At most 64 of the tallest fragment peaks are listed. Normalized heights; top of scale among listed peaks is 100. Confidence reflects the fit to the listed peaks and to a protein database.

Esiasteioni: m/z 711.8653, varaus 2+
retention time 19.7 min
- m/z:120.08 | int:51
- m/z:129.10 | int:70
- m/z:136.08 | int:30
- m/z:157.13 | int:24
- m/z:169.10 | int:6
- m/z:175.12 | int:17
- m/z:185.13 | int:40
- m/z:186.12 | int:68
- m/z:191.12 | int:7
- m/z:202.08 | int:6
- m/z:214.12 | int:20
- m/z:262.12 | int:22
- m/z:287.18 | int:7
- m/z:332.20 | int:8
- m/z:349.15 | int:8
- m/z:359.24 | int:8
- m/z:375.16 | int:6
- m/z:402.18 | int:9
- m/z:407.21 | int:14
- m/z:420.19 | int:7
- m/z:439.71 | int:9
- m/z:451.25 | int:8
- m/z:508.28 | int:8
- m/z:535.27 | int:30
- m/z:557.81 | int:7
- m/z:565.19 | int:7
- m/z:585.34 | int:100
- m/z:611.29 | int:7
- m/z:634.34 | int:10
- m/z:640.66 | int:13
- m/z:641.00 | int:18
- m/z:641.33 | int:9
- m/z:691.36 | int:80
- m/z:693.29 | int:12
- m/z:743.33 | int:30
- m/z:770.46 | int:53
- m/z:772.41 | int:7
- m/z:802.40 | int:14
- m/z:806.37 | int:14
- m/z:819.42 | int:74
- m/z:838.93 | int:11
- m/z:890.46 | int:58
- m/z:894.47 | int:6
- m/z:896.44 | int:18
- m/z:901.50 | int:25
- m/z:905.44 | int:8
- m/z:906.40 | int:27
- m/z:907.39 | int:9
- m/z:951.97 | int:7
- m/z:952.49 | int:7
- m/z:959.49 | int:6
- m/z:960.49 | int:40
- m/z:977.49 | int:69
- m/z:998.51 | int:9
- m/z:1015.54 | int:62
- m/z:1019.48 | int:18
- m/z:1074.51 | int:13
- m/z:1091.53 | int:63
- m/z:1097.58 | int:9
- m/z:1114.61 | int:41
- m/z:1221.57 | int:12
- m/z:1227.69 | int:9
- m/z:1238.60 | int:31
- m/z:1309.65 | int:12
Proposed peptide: IAFNSAQGVQTMR [99%]
Mods: none
Intensity explained: 44%
Bond coverage: 10 of 12
From protein: Bacterial extracellular solute-binding protein (DEACI_4041, A0A8S0W5J7)
Protein's organism: Acididesulfobacillus acetoxydans
Stretches of unproven order: I1-A2, T11-M12
What each peak is: 120.08 = immonium F, 157.13 = a2, 175.12 = y1, 185.13 = b2, 202.08 = internal NS, 262.12 = internal FN, 332.20 = b3, 349.15 = internal FNS, 407.21 = y3, 420.19 = internal AFNS, 535.27 = y4, 611.29 = y11-NH3(2+), 634.34 = y5, 691.36 = y6, 802.40 = y7-NH3, 819.42 = y7, 890.46 = y8, 977.49 = y9, 998.51 = b10-H2O, 1074.51 = y10-NH3, 1091.53 = y10, 1221.57 = y11-NH3, 1238.60 = y11
Likely co-fragmented peptide: NVKDGNDYIVNMGKPEIAR/3 at m/z 711.70, with 214.12 = b2, 359.24 = y3, 585.34 = y5, 743.33 = b7, 770.46 = y7, 901.50 = y8, 906.40 = b8, 1015.54 = y9, 1019.48 = b9, 1114.61 = y10, 1227.69 = y11

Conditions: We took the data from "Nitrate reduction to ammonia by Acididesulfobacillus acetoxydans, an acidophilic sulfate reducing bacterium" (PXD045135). Species: Acididesulfobacillus acetoxydans. Experimental condition: strain: DSM 29876; material: cells; medium: anoxic basal medium with glycerol and yeast extract; time: mid-exponential phase; treatment: nitrate as electron acceptor (20 mM nitrate). Protein cleavage by trypsin. Setup: Orbitrap Exploris 480, HCD.